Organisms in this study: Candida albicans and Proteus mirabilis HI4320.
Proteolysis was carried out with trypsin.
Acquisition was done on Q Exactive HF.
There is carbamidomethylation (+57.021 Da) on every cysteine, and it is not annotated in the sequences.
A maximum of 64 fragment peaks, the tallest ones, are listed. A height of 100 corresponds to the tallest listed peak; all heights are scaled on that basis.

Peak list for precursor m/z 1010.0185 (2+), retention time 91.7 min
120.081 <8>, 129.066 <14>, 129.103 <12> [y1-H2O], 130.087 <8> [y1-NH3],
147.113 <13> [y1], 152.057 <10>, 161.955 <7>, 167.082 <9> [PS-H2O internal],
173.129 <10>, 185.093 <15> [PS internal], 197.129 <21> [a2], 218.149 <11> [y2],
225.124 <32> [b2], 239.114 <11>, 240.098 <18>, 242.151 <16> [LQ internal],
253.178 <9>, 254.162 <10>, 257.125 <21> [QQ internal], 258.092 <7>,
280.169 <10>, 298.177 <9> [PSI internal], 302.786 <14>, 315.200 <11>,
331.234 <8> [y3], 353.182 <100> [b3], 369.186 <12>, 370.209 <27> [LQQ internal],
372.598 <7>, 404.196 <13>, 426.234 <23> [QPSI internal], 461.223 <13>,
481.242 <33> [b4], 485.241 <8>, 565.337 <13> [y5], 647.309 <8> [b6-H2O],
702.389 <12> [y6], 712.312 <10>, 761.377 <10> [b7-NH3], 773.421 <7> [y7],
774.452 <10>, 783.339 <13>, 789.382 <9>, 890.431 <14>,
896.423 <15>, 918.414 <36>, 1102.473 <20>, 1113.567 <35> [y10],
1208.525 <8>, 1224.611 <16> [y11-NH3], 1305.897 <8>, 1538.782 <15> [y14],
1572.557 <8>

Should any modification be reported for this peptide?
Yes. Modification list: cyclisation to pyroglutamate on the N-terminus.

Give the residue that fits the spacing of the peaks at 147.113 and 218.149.
It works out to 71.036, which fits alanine (A) (residue mass 71.037).

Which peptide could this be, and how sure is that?
1. [Gln->pyro-Glu]-QLQQPSIQPNEAHYALAK: 99%

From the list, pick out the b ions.
b2, b3 and b4.

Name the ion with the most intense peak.
The ion observed at m/z 353.182 is b3. It represents the first 3 residues (QLQ), charge 1+.

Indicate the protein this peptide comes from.
NAD-dependent protein deacylase (npdA, B4EVF5, Proteus mirabilis), residues 100 to 117.

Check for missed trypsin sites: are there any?
Missed cleavages: none.